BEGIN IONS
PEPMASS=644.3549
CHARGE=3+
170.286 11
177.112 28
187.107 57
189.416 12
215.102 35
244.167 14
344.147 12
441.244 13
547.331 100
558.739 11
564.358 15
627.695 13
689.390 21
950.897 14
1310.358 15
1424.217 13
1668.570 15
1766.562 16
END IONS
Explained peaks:
187.107 a2
215.102 b2
244.167 y2
344.147 b3
441.244 int(LAQQ)
689.390 y7
Possible peptides: {"DVELLAQQVFVVSTSAPK": "60%"}

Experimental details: Sample organism: Caenorhabditis elegans. RNA pulldown study to find proteins that read 5-methylcytosine (m5C) and its oxidised derivatives (hm5C, hm5Cm, f5C) in C. elegans. Biotinylated RNA baits carrying modified cytosines in single-strand, double-strand and loop contexts were incubated with whole-worm lysates from gravid adults, with beads-only and unmodified-C baits as controls, in biological triplicate. Experimental condition: material: whole worm lysate, RNA bait pulldown; time: gravid adult; medium: NGM plates with E. coli HB101. The protease here was trypsin. Run on Q Exactive. Charge deconvolution was applied to those fragments whose charge was readable.